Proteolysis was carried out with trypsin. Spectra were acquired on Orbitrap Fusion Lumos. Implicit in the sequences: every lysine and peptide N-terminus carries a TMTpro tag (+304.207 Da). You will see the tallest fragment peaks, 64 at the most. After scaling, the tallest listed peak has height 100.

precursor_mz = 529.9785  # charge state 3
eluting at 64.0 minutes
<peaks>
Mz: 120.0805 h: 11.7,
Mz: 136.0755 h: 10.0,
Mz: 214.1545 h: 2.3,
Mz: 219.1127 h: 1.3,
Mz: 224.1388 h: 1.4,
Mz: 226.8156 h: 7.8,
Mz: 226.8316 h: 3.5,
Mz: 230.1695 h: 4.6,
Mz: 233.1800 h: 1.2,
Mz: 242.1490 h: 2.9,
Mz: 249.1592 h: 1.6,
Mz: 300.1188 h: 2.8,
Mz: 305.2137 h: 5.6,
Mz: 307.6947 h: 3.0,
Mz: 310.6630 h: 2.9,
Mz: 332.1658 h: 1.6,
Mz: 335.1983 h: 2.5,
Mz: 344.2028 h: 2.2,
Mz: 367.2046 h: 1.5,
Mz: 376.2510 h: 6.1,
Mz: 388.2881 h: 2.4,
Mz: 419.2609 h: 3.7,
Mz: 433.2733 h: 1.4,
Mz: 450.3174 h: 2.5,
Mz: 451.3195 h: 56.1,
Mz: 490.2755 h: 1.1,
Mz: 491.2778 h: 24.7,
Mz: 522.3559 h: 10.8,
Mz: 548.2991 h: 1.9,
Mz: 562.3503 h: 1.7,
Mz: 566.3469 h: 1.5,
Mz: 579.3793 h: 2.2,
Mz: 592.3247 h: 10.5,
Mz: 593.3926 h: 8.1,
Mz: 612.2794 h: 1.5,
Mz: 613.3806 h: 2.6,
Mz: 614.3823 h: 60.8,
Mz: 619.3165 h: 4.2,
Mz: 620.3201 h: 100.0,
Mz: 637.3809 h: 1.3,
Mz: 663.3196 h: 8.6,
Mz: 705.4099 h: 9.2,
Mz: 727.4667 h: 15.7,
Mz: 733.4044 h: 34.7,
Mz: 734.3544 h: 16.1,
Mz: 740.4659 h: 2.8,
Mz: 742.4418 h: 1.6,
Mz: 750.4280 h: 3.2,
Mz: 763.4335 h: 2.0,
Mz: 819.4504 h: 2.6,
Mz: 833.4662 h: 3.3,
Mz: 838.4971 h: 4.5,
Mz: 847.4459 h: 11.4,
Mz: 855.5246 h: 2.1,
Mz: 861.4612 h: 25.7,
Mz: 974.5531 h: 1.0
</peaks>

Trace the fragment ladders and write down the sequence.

The precursor, m/z 529.9785 with charge state 3+, has neutral mass 1586.914 Da.

y fragments, read from the C-terminus, starting with one water and one proton (19.018):
y1 451.3195: +432.3017 = K(+304.21)
y2 614.3823: +163.0628 = Y
y3 727.4667: +113.0844 = L/I
y4 855.5246: +128.0579 = Q
Mass difference, last y ion to MH+: 732.40 = a gap that this step does not resolve

For the b series, read from the N-terminus and start from a proton (1.007):
b1 376.2510: +375.2437 = A with the terminal +304.21
b2 491.2778: +115.0268 = D
b3 620.3201: +129.0423 = E
b4 733.4044: +113.0843 = L/I
b5 861.4612: +128.0568 = Q
b6 974.5531: +113.0919 = L/I
End of the b ladder to MH+ - H2O: 595.36 = maybe K(+304.21) + Y; order not shown

ADEIQIYK matches; calculated mass 1586.917 Da. These steps cannot tell L from I.

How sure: 99%
Assignments:
mz,ion
451.32,y1
614.38,y2
307.69,y2(2+)
727.47,y3
855.52,y4
376.25,b1
491.28,b2
620.32,b3
733.40,b4
861.46,b5
974.55,b6
838.50,y4-NH3
592.32,a3
705.41,a4
833.47,a5
214.15,int. IQ-CO
242.15,int. IQ
136.08,immonium Y
305.21,cleaved tag